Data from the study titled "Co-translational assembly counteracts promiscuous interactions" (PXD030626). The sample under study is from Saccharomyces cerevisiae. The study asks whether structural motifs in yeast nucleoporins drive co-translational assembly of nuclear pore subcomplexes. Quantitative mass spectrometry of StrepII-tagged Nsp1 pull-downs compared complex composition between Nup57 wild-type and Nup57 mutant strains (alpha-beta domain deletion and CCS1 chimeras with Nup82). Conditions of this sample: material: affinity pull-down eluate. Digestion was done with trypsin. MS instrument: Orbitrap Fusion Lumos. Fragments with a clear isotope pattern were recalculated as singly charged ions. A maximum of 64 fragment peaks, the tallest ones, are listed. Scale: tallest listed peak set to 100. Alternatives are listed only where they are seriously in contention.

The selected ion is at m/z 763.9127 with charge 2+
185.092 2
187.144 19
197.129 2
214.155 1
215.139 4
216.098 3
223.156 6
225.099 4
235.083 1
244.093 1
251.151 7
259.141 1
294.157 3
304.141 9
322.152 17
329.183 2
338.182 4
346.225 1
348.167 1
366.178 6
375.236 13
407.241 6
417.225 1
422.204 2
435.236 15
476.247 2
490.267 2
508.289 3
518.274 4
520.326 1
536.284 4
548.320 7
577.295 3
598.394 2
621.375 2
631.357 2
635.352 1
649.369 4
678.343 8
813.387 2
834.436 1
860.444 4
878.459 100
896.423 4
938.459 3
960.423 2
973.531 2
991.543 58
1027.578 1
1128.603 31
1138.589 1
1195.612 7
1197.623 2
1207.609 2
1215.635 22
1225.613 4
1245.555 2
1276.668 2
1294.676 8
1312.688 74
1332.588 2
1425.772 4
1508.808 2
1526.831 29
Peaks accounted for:
- 185.092: int(SP)
- 187.144: a2
- 197.129: b2-H2O
- 215.139: b2
- 223.156: int(HI-CO)
- 251.151: int(HI)
- 304.141: int(SPH-H2O)
- 322.152: int(SPH)
- 435.236: int(SPHI)
- 476.247: int(IQFS)
- 508.289: a5
- 518.274: b5-H2O
- 536.284: b5
- 621.375: a6
- 631.357: b6-H2O
- 649.369: b6
- 860.444: y7-H2O
- 878.459: y7
- 973.531: y8-H2O
- 991.543: y8
- 1128.603: y9
- 1294.676: y11-H2O
- 1312.688: y11
Sequence: ITSPHIQFSRGQR
Estimated probability: 80%
Not ruled out: ITPSHIQFSRGQR (10%)
Two adjacent residues could be the other way round.